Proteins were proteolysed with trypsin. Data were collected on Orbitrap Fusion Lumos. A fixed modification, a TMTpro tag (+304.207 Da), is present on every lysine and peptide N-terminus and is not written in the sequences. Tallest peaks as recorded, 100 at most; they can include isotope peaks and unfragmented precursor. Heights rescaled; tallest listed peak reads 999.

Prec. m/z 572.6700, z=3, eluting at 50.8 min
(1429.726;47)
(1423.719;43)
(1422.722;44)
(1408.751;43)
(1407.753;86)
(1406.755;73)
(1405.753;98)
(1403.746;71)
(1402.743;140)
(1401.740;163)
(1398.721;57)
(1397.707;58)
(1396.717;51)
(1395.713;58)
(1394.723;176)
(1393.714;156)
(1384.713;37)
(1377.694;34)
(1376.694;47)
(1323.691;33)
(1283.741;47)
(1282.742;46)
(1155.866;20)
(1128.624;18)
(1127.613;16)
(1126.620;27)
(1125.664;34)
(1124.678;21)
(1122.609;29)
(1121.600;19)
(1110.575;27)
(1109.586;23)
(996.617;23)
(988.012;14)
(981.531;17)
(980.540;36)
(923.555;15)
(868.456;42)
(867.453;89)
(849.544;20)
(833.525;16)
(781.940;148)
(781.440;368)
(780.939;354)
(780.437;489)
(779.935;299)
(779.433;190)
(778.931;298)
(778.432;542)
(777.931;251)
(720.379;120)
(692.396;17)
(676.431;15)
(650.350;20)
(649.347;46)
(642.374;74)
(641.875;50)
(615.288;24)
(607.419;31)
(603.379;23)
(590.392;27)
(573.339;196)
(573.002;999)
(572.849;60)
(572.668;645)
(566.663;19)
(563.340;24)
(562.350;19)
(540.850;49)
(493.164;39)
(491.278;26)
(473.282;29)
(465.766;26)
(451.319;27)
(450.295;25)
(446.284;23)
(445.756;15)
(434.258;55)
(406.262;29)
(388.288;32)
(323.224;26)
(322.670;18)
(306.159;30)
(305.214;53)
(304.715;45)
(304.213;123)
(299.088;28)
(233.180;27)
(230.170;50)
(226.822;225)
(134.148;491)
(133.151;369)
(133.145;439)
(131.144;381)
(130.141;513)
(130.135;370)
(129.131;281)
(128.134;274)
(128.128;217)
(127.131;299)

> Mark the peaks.
| m/z | ion |
|---|---|
| 607.419 | y2 +KR |
| 304.213 | y2²⁺ |
| 849.544 | y4 +IE |
| 996.617 | y5 +F |
| 1124.678 | y7 +GA |
| 1282.742 | y9 +GT |
| 641.875 | y9²⁺ |
| 434.258 | b1 +E |
| 491.278 | b2 +G |
| 649.347 | b4 +TG |
| 720.379 | b5 +A |
| 867.453 | b6 +F |
| 980.540 | b7 +I |
| 1109.586 | b8 +E |
| 590.392 | y2-NH3 |
| 406.262 | a1 |
| 566.663 | precursor-H2O³⁺ |
| 572.668 | precursor³⁺ |
| 305.214 | cleaved tag |
| 127.131 | reporter ion |
| 128.128 | reporter ion |
| 128.134 | reporter ion |
| 129.131 | reporter ion |
| 130.135 | reporter ion |
| 130.141 | reporter ion |
| 131.144 | reporter ion |
| 133.145 | reporter ion |
| 133.151 | reporter ion |
| 134.148 | reporter ion |
| 304.715 | y2²⁺ 13C |
| 573.002 | precursor³⁺ 13C |
| 573.339 | precursor³⁺ 13C2 |
| 642.374 | y9²⁺ 13C |
| 650.350 | b4 13C |
| 868.456 | b6 13C |
| 1283.741 | y9 13C |

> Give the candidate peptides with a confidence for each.
EGTGAFIEKR (99%)